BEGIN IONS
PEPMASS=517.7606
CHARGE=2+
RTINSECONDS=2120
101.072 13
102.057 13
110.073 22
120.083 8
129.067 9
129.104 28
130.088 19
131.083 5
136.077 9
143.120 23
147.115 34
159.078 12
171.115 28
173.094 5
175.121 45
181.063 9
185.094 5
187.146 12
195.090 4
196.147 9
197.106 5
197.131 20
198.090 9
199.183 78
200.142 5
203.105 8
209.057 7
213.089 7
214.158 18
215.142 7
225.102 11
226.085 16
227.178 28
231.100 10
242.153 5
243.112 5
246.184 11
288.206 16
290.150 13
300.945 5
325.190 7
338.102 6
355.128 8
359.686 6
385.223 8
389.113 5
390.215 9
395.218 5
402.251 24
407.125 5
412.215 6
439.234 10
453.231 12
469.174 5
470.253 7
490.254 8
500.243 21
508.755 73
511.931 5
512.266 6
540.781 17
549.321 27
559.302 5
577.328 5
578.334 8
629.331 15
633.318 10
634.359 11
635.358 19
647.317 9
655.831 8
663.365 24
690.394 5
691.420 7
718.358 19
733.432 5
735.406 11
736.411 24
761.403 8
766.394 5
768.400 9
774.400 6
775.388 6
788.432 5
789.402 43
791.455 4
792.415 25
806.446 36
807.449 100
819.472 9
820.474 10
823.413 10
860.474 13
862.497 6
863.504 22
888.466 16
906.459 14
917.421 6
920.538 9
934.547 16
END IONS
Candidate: QNENFNLR 0.99
Chemical formula: C43H67N15O15; Calculated mass: 1033.4941 Da; Matched intensity: 24%; Bonds covered: 7 of 7; Precursor neutral mass: 1033.507 Da
Fragment assignments:
101.072  a1
102.057  immonium E
120.083  immonium F
175.121  y1
225.102  b2-H2O
226.085  b2-NH3
243.112  b2
288.206  y2
355.128  b3-NH3
385.223  y3-NH3
402.251  y3
469.174  b4-NH3
508.755  prec-H2O^2
549.321  y4
663.365  y5
774.400  y6-H2O
775.388  y6-NH3
792.415  y6
906.459  y7

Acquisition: Sample conditions: material: bacterial cells; medium: meat simulation medium; time: exponential growth phase. Enzyme: trypsin. Instrument: Q Exactive HF-X; fragmentation: HCD.